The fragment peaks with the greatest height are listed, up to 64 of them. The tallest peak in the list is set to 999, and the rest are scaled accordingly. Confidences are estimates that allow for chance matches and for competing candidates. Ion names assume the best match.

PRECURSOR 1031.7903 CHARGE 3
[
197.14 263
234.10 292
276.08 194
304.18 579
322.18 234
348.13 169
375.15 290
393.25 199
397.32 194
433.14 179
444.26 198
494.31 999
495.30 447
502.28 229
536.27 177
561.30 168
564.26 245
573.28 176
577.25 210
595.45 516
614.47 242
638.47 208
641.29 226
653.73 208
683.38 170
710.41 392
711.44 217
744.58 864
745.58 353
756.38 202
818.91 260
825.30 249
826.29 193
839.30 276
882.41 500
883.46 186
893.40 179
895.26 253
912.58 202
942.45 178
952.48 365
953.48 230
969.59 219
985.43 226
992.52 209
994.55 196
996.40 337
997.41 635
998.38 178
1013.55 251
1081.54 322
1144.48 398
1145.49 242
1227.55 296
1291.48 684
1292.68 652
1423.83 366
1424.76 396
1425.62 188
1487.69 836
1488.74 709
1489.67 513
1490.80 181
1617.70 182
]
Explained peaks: 234.10 y2 +SK; 397.32 y3 +Y; 494.31 y4 +P; 595.45 y5 +T; 710.41 y6 +D; 825.30 y7 +D; 882.41 y8 +G; 997.41 y9 +D; 1144.48 y10 +M[+15.9949]; 1291.48 y11 +F; 1487.69 y13 +PV; 744.58 y13++; 969.59 y17++; 322.18 b3 +GYT; 393.25 b4 +A; 197.14 b4++; 756.38 b7 +YAE; 577.25 y5-H2O; 304.18 b3-H2O; 375.15 b4-H2O; 839.30 b8-H2O; 952.48 b9-H2O; 942.45 a9; 495.30 y4 isotope; 711.44 y6 isotope; 883.46 y8 isotope; 953.48 b9-H2O isotope; 998.38 y9 isotope; 1145.49 y10 isotope; 1292.68 y11 isotope; 1488.74 y13 isotope
Candidate sequences: {"GYTAYAETISVYGTEPVFM[+15.9949]DGDDTPYSK": "high"}
Theoretical neutral mass: 3092.3485 Da
Precursor error: +0.2 ppm
Intensity explained: 61%
Backbone bonds with an ion: 15 of 27
Residues the ladder does not order: G1-T3, Y5-E7, T8-V11, Y12-E15, P16-V17, S27-K28

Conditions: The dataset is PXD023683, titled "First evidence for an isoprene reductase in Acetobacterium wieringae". Proteolytic enzyme: trypsin. Measured on Orbitrap Fusion Lumos (HCD). Fragment masses are of low resolution, good to about 0.5 m/z.